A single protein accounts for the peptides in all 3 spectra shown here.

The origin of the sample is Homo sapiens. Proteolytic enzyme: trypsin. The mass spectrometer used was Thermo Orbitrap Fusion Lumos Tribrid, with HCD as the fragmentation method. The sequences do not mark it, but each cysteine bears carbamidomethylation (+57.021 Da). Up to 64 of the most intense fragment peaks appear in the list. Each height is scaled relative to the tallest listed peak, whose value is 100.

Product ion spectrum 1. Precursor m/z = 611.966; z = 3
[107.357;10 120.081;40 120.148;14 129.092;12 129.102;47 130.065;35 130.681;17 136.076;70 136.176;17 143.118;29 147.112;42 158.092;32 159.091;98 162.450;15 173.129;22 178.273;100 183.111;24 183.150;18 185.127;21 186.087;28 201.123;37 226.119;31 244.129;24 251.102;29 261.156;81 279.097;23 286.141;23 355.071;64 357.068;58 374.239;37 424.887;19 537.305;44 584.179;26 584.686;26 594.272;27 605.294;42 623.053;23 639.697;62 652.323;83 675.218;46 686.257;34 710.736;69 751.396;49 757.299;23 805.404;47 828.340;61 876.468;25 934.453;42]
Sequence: DPDTEQAALAAVDYINK
Probability correct: 99%
Runners-up: nothing close
Fragment matches: 129.102 y1-H2O; 136.076 imm Y; 147.112 y1; 244.129 y2-NH3; 261.156 y2; 286.141 int. AVD; 374.239 y3; 537.305 y4; 652.323 y5; 686.257 b6; 751.396 y6; 757.299 b7; 805.404 y7-NH3; 828.340 b8

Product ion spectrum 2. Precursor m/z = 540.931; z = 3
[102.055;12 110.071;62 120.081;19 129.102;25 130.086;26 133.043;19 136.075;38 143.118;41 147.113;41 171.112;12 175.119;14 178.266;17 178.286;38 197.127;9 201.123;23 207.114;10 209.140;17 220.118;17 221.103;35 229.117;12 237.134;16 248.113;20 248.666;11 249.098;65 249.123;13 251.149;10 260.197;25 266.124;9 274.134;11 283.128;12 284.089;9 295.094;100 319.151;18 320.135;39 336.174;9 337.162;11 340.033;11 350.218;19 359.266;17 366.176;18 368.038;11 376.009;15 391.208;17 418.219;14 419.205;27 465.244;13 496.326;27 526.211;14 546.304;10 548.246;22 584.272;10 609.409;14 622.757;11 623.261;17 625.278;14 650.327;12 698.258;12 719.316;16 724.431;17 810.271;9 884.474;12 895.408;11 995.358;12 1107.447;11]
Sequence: QHAVEGDCDIHVLK
Probability correct: 99%
Runners-up: nothing close
Fragment matches: 102.055 imm E; 110.071 imm H; 129.102 y1-H2O; 130.086 y1-NH3; 133.043 imm C(cam); 143.118 int. AV-CO; 147.113 y1; 171.112 int. AV; 201.123 int. VE-CO; 209.140 int. HV-CO; 229.117 int. VE; 237.134 int. HV; 248.113 b2-H2O; 248.666 y4++; 249.098 b2-NH3; 251.149 int. IH; 260.197 y2; 266.124 b2; 274.134 b5-H2O++; 319.151 b3-H2O; 320.135 b3-NH3; 337.162 b3; 350.218 int. IHV; 359.266 y3; 366.176 int. DIH; 418.219 b4-H2O; 419.205 b4-NH3; 465.244 int. DIHV; 496.326 y4; 526.211 int. CDIH; 548.246 b5-NH3; 584.272 y10-H2O++; 609.409 y5; 622.757 b11-H2O++; 623.261 b11-NH3++; 719.316 b7-H2O; 724.431 y6; 884.474 y7; 995.358 b9-NH3; 1107.447 b10-H2O

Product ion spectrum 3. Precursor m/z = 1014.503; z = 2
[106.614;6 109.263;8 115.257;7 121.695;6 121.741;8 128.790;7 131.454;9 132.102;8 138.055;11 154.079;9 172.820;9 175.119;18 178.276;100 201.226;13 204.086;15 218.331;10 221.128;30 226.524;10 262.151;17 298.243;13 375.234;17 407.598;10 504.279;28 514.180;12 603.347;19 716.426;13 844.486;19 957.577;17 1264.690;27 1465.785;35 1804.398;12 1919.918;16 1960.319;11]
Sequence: TFNAESNGSYLQLVEISR
Probability correct: 99%
Runners-up: nothing close
Fragment matches: 175.119 y1; 221.128 a2; 262.151 y2; 375.234 y3; 504.279 y4; 603.347 y5; 716.426 y6; 844.486 y7; 957.577 y8; 1264.690 y11; 1465.785 y13

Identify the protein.
Alpha-2-HS-glycoprotein (AHSG, P12763, Bos taurus).

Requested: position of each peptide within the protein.
DPDTEQAALAAVDYINK (34-50), QHAVEGDCDIHVLK (107-120), TFNAESNGSYLQLVEISR (170-187).

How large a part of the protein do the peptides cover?
14%, that is 49 of 359 residues.